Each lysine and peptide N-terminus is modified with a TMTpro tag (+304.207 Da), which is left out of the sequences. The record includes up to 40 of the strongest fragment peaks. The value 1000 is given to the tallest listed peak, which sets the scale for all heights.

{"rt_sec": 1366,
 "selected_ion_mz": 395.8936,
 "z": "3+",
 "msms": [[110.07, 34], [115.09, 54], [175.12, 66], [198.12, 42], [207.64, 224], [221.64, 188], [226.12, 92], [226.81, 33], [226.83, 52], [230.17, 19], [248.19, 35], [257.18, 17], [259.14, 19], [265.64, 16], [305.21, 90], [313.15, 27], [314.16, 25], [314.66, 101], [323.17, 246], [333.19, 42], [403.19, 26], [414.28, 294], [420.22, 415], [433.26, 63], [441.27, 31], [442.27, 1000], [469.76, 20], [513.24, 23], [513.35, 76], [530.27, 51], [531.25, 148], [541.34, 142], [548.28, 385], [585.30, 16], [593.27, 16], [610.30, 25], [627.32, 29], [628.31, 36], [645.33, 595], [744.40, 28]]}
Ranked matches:
#1 HVPQSGTR: confident, 99%
PTMs: only the fixed ones
Theoretical neutral mass: 1184.6587 Da
Precursor mass error: +0.3 ppm
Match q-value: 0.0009
Neutral mass: 1184.659 Da
Peak identities: 175.12 y1 +R, 333.19 y3 +GT, 420.22 y4 +S, 548.28 y5 +Q, 645.33 y6 +P, 323.17 y6++, 744.40 y7 +V, 442.27 b1 +H, 221.64 b1++, 541.34 b2 +V, 259.14 y2-NH3, 403.19 y4-NH3, 530.27 y5-H2O, 531.25 y5-NH3, 265.64 y5-H2O++, 627.32 y6-H2O, 628.31 y6-NH3, 314.16 y6-H2O++, 314.66 y6-NH3++, 414.28 a1, 513.35 a2, 198.12 int(PQ-CO), 226.12 int(PQ), 313.15 int(PQS), 110.07 Imm-H, 305.21 tag ion

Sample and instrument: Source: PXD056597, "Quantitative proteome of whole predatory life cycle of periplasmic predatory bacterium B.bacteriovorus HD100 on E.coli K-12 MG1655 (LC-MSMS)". The sample was taken from Bdellovibrio bacteriovorus HD100. The sample: strain: HD100 and K-12 MG1655; material: cell pellet; genotype: wild type; medium: Ca/HEPES buffer. The digestion used trypsin. The mass spectrometer used for acquisition was Orbitrap Fusion Lumos.